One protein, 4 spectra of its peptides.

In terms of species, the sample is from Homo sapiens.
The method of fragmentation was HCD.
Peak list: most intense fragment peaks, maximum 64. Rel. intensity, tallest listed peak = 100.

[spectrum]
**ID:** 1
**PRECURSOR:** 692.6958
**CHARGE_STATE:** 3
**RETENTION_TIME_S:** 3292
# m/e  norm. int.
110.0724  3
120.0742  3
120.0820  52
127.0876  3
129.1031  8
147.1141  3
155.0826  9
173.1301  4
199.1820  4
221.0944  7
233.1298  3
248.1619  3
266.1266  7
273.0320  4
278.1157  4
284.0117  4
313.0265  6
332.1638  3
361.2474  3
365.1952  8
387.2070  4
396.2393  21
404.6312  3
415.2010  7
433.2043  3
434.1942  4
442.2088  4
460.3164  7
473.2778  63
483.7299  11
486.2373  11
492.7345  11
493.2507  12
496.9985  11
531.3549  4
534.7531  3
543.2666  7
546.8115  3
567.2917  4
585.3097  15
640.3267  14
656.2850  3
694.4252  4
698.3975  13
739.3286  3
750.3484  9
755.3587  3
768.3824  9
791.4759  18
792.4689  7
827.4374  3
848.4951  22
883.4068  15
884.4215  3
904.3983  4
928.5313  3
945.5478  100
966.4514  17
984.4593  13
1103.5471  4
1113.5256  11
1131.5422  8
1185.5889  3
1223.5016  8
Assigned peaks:
| m/z | ion |
|---|---|
| 147.1141 | y1 |
| 248.1619 | y2 |
| 361.2474 | y3 |
| 460.3164 | y4 |
| 531.3549 | y5 |
| 694.4252 | y6 |
| 791.4759 | y7 |
| 396.2393 | y7^2 |
| 848.4951 | y8 |
| 945.5478 | y9 |
| 473.2778 | y9^2 |
| 546.8115 | y10^2 |
| 365.1952 | b3 |
| 493.2507 | b4 |
| 640.3267 | b5 |
| 768.3824 | b6 |
| 883.4068 | b7 |
| 442.2088 | b7^2 |
| 984.4593 | b8 |
| 492.7345 | b8^2 |
| 1131.5422 | b9 |
| 129.1031 | y1-18 |
| 928.5313 | y9-17 |
| 433.2043 | b7-18^2 |
| 966.4514 | b8-18 |
| 483.7299 | b8-18^2 |
| 1113.5256 | b9-18 |
| 127.0876 | PG-28 internal |
| 155.0826 | PG internal |
| 266.1266 | QH internal |
| 332.1638 | PYA internal |
| 415.2010 | PGPY internal |
| 486.2373 | PGPYA internal |
| 585.3097 | PGPYAV internal |
| 110.0724 | Imm-H |
| 120.0820 | Imm-F |
Peptide call: VQHQFQDTFPGPYAVLTK (99%)

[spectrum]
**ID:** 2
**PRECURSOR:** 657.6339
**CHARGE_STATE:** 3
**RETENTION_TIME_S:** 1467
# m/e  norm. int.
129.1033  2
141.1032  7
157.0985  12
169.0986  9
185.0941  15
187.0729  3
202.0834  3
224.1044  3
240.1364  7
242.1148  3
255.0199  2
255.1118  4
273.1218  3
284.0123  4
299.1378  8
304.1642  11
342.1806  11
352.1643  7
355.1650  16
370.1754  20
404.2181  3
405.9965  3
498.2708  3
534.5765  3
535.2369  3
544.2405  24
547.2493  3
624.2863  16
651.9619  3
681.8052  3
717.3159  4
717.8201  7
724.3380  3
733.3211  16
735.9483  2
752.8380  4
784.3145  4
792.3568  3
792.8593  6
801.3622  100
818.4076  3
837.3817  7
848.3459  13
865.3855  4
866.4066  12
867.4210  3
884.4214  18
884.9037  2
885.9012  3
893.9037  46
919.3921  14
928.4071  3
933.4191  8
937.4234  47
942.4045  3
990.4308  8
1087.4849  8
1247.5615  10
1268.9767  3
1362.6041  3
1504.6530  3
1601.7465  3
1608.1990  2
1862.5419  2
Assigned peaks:
| m/z | ion |
|---|---|
| 818.4076 | y7 |
| 1247.5615 | y11 |
| 624.2863 | y11^2 |
| 1362.6041 | y12 |
| 681.8052 | y12^2 |
| 717.3159 | y13^2 |
| 1504.6530 | y14 |
| 752.8380 | y14^2 |
| 1601.7465 | y15 |
| 801.3622 | y15^2 |
| 865.3855 | y17^2 |
| 893.9037 | y18^2 |
| 937.4234 | y19^2 |
| 185.0941 | b2 |
| 242.1148 | b3 |
| 299.1378 | b4 |
| 370.1754 | b5 |
| 724.3380 | b9 |
| 933.4191 | b19^2 |
| 792.3568 | y15-18^2 |
| 792.8593 | y15-17^2 |
| 884.9037 | y18-18^2 |
| 928.4071 | y19-18^2 |
| 224.1044 | b3-18 |
| 352.1643 | b5-18 |
| 157.0985 | a2 |
| 342.1806 | a5 |
| 651.9619 | prec-17^3 |
| 141.1032 | AP-28 internal |
| 169.0986 | AP internal |
| 187.0729 | AD internal |
| 202.0834 | SGG internal |
| 240.1364 | APA internal |
| 273.1218 | SGGA internal |
| 355.1650 | PAAD internal |
Peptide call: PSGGAPAADGEQDERSPSRS (90%)

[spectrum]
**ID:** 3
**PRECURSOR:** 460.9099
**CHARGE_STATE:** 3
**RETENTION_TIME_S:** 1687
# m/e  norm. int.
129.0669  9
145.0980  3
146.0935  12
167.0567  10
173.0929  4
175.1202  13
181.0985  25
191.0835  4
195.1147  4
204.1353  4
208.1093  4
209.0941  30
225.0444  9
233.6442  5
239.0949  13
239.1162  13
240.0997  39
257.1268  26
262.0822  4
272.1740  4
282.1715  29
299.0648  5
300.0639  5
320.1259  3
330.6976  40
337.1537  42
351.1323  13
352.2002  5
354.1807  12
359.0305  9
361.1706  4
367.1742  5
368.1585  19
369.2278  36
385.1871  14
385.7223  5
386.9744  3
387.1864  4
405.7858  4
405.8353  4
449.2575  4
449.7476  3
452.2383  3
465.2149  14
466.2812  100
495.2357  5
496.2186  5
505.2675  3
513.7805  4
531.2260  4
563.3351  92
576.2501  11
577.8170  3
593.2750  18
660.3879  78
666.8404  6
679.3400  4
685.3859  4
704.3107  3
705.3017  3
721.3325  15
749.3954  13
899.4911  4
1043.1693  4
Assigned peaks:
| m/z | ion |
|---|---|
| 175.1202 | y1 |
| 272.1740 | y2 |
| 369.2278 | y3 |
| 466.2812 | y4 |
| 233.6442 | y4^2 |
| 563.3351 | y5 |
| 282.1715 | y5^2 |
| 660.3879 | y6 |
| 330.6976 | y6^2 |
| 209.0941 | b2 |
| 337.1537 | b3 |
| 465.2149 | b4 |
| 593.2750 | b5 |
| 721.3325 | b6 |
| 352.2002 | y3-17 |
| 449.2575 | y4-17 |
| 191.0835 | b2-18 |
| 320.1259 | b3-17 |
| 576.2501 | b5-17 |
| 704.3107 | b6-17 |
| 181.0985 | a2 |
| 195.1147 | PP internal |
| 257.1268 | QQ internal |
| 354.1807 | PQQ internal |
| 385.1871 | QQQ internal |
Peptide call: (-17.03)-QPQQQQPPPPPR (99%)

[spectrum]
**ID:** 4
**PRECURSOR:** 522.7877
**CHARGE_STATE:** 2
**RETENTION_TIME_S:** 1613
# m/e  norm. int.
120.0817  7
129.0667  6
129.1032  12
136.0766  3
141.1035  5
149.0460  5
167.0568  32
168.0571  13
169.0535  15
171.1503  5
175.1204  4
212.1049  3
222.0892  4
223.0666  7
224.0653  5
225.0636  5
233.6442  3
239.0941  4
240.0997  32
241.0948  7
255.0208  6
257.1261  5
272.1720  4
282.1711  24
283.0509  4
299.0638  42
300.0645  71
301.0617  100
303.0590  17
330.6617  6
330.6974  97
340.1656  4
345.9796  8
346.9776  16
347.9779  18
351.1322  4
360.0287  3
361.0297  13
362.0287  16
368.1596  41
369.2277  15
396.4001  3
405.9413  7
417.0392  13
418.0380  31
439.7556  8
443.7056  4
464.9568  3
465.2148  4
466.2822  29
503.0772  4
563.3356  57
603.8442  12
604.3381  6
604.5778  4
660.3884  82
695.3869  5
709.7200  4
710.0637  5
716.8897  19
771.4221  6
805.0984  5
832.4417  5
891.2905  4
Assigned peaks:
| m/z | ion |
|---|---|
| 175.1204 | y1 |
| 272.1720 | y2 |
| 369.2277 | y3 |
| 466.2822 | y4 |
| 233.6442 | y4^2 |
| 563.3356 | y5 |
| 282.1711 | y5^2 |
| 660.3884 | y6 |
| 330.6974 | y6^2 |
| 257.1261 | b2 |
| 771.4221 | y7-17 |
| 240.0997 | b2-17 |
| 368.1596 | b3-17 |
| 465.2148 | b4-17 |
Peptide call: QQQPPPPPR (99%)

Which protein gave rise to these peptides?
H2.0-like homeobox protein (HLX, Q14774).

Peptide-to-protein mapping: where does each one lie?
QPQQQQPPPPPR (132-143), QQQPPPPPR (135-143), VQHQFQDTFPGPYAVLTK (248-265), PSGGAPAADGEQDERSPSRS (351-370).

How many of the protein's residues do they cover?
Coverage = 50/488 residues = 10%.